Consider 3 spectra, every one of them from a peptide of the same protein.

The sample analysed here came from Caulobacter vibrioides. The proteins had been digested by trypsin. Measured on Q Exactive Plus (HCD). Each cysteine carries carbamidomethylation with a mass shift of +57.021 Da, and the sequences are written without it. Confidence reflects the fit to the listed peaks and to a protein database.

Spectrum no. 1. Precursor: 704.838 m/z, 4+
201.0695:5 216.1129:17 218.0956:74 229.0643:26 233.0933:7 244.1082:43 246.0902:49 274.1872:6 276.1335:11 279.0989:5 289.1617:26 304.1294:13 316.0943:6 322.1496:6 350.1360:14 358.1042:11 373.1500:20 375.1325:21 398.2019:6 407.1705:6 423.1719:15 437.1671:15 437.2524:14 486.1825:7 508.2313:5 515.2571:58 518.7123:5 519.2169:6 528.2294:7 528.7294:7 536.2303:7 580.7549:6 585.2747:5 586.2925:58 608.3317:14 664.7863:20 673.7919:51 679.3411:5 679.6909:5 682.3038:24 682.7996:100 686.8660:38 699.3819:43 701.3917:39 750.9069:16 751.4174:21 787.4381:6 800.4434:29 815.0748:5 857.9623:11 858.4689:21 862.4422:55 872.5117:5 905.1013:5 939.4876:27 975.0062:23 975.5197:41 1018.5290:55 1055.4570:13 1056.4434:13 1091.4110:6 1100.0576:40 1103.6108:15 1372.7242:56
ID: NMEGWYSAYDVKPGDKLYIAPENR (confident, 99%)
Peaks accounted for: 216.1129 = int GW-CO; 218.0956 = a2; 229.0643 = b2-NH3; 244.1082 = int GW; 246.0902 = b2; 279.0989 = int YD; 289.1617 = y2; 350.1360 = int AYD; 358.1042 = b3-NH3; 373.1500 = int EGW; 375.1325 = b3; 398.2019 = int KPGD; 407.1705 = int GWY; 437.1671 = int SAYD; 515.2571 = y4; 586.2925 = y5; 679.3411 = y18+++; 686.8660 = y12++; 699.3819 = y6; 750.9069 = y13++; 800.4434 = y14++; 857.9623 = y15++; 858.4689 = y15++ 13C; 862.4422 = y7; 939.4876 = y16++; 975.0062 = y17++; 975.5197 = y8; 1018.5290 = y18++; 1100.0576 = y19++; 1103.6108 = y9; 1372.7242 = y12

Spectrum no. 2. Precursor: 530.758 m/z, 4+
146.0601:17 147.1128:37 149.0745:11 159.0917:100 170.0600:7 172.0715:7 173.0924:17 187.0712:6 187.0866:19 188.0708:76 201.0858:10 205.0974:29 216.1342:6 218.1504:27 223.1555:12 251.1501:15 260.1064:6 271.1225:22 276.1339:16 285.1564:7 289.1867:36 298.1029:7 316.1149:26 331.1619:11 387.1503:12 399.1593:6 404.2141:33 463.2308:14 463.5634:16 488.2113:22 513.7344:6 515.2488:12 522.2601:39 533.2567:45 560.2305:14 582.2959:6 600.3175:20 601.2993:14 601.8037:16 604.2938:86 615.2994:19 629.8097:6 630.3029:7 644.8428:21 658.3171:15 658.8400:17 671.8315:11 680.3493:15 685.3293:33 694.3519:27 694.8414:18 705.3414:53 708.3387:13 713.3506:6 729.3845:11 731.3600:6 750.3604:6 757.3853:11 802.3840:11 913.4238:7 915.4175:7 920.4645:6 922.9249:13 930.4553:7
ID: KSDGDGVLRDWWTAEDAAK (confident, 99%)
Peaks accounted for: 147.1128 = y1; 159.0917 = Imm-W; 173.0924 = int TA; 187.0712 = int DA; 201.0858 = int AE; 216.1342 = b2; 218.1504 = y2; 289.1867 = y3; 298.1029 = int AED-H2O; 316.1149 = int AED; 331.1619 = b3; 387.1503 = int AEDA; 404.2141 = y4; 488.2113 = int WTAE; 515.2488 = y5-H2O; 522.2601 = b10++; 533.2567 = y5; 560.2305 = b6; 604.2938 = y6; 615.2994 = b11++; 705.3414 = y7; 708.3387 = b12++; 731.3600 = y12++

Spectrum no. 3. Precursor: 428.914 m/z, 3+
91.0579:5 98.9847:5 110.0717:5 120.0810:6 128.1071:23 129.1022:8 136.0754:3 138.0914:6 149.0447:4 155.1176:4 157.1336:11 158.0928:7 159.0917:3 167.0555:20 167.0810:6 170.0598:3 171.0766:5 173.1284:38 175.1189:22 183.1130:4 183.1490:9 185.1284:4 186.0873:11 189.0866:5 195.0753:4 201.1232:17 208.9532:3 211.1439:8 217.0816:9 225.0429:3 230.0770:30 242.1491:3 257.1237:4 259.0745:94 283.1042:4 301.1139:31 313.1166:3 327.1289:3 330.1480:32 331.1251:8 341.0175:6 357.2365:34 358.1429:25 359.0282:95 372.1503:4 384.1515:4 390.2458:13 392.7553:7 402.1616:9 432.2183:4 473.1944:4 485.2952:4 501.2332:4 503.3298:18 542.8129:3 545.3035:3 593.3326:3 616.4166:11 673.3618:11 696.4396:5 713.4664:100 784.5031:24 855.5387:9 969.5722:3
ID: VTDNAAPLLSKR (confident, 99%)
Peaks accounted for: 158.0928 = y1-NH3; 173.1284 = a2; 175.1189 = y1; 183.1130 = b2-H2O; 201.1232 = b2; 257.1237 = int NAA; 301.1139 = int DNA; 313.1166 = int TDN-H2O; 331.1251 = int TDN; 357.2365 = y6++; 372.1503 = int DNAA; 390.2458 = y3; 392.7553 = y7++; 402.1616 = int TDNA; 485.2952 = y9++; 501.2332 = b5; 503.3298 = y4; 542.8129 = y10++; 593.3326 = y11++; 616.4166 = y5; 696.4396 = y6-NH3; 713.4664 = y6; 784.5031 = y7; 855.5387 = y8

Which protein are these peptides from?
Zinc metalloprotease (CCNA_03619, A0A0H3CCN8).

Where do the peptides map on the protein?
VTDNAAPLLSKR (341-352), KSDGDGVLRDWWTAEDAAK (555-573), NMEGWYSAYDVKPGDKLYIAPENR (679-702).

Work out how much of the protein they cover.
Together they cover 55 out of 706 residues (8%).